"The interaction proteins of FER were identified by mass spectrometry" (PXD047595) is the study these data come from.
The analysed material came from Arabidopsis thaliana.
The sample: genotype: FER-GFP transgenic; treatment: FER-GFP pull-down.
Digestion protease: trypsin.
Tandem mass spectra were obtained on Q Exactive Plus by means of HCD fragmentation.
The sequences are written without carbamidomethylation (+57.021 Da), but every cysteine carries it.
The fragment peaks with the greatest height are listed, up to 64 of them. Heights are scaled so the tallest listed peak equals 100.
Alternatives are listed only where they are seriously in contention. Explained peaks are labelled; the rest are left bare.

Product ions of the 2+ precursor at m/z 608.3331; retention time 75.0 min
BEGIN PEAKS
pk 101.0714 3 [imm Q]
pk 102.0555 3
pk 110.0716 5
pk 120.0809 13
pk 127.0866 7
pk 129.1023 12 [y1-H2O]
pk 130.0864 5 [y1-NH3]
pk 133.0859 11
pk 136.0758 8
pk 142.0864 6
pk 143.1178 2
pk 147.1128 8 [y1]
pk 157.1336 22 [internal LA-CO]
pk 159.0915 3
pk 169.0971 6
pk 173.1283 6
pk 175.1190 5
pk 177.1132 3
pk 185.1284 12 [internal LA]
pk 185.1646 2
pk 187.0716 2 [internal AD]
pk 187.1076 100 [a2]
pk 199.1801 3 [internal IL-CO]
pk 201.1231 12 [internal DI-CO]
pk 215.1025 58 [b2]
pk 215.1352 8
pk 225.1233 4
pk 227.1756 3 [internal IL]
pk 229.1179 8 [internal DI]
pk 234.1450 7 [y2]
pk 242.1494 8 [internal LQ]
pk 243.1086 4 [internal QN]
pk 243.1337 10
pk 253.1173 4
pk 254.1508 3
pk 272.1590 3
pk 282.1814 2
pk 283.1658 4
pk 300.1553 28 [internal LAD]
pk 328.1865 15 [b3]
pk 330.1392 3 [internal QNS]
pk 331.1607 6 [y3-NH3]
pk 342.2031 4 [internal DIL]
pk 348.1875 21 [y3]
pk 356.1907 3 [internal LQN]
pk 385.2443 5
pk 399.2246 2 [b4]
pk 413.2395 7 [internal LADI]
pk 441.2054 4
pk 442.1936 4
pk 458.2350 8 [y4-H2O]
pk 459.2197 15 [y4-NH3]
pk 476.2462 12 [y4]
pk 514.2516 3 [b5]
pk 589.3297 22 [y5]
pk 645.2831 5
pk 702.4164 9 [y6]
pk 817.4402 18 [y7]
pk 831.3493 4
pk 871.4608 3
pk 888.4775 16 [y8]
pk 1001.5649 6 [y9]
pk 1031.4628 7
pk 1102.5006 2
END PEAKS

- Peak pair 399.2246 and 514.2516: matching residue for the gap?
  The gap comes to 115.0270. The residue that fits is aspartate (D), residue mass 115.0269.

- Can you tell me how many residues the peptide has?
  11 residues in total.

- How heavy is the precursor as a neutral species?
  The calculation (m/z − 1.00728) × 2 returns 1214.652 Da.

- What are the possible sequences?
  1) DVLADILQNSK - 0.99

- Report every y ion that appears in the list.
  y1, y2, y3, y4, y5, y6, y7, y8 and y9.

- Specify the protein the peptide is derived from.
  Probable mitochondrial-processing peptidase subunit beta, mitochondrial (MPPbeta, Q42290), residues 195 to 205 (not unique: other genes encoding it, 1).

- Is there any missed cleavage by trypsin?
  Missed sites: 0.

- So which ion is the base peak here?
  That peak, m/z 187.1076, is a2: the first 2 residues (DV), charge 1+, minus CO.